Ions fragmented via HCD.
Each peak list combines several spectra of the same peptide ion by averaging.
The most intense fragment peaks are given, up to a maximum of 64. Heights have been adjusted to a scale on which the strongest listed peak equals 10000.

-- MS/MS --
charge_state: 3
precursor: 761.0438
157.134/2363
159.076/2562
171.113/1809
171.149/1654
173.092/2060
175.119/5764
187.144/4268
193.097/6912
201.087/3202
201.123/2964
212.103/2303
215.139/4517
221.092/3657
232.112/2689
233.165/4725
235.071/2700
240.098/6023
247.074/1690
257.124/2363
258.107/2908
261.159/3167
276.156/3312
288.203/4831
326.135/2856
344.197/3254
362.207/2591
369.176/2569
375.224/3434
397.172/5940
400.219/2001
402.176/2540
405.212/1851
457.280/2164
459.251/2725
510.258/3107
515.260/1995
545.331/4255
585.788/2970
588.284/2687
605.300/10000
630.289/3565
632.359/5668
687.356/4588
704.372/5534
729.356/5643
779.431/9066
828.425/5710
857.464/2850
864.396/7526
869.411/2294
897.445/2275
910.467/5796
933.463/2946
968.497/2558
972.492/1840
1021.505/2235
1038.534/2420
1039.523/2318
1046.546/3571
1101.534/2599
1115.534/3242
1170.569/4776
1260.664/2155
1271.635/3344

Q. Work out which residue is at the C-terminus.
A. Lysine [K].

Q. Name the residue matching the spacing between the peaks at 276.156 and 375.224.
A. The gap equals 99.068 and corresponds to valine (V), which has a residue mass of 99.068.

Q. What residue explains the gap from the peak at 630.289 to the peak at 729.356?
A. The spacing of 99.067 matches valine (V), whose residue mass is 99.068.

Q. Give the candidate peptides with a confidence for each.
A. {"TYHLDVVSAEQQMFSGLVEK": "near certain, 99%"}

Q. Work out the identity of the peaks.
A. 779.431 -> y7 | 910.467 -> y8 | 828.425 -> b7 | 632.359 -> y6 | 729.356 -> b6 | 545.331 -> y5 | 630.289 -> b5 | 375.224 -> y3 | 276.156 -> y2 | 1115.534 -> b10 | 968.497 -> b9-H2O | 402.176 -> b3 | 1038.534 -> y9 | 1039.523 -> y9 iso1 | 1021.505 -> y9-NH3 | 515.260 -> b4 | 405.212 -> internal FSGL

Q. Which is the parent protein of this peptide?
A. ATP synthase epsilon chain (atpC, P0A6E6), residues 4 to 23.